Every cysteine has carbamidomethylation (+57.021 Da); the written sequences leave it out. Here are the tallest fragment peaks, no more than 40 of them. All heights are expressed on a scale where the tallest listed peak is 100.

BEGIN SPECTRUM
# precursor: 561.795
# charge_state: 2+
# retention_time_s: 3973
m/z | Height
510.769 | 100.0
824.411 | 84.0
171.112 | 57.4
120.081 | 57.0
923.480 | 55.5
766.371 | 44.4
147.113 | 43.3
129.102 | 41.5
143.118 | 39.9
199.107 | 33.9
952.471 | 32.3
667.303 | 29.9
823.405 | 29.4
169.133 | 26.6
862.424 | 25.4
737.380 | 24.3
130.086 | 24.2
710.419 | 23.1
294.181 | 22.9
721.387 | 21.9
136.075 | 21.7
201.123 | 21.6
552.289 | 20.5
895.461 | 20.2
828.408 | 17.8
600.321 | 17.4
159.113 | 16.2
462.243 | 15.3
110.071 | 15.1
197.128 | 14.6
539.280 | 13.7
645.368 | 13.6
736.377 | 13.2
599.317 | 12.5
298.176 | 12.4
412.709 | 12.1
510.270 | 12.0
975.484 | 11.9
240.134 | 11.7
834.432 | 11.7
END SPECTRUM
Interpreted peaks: {"F immonium": 120.081, "a2": 143.118, "b2": 171.112, "b3-H2O": 240.134, "y5": 667.303, "y6": 766.371, "y8": 952.471}
Sequence: GISVVTDEFR
Est. probability: 0.90
Molecular formula: C49H79N13O17
Matched intensity: 24%
Bonds covered: 3 of 9
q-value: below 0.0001
From protein: Hydroxylamine reductase (hcp, A0A6N2UY24)
Measured neutral mass: 1121.575 Da
Residues whose order the peaks leave open: G1-I2, S3-V4, T6-R10

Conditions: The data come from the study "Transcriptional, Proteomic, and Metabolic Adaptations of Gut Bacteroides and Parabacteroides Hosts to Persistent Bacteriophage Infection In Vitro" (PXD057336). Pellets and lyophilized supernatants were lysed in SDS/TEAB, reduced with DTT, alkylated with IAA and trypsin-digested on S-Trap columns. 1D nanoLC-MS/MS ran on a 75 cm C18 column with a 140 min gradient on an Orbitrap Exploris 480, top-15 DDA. enzyme=trypsin. Mass spectrometer: Orbitrap Exploris 480. Fragmentation method: HCD.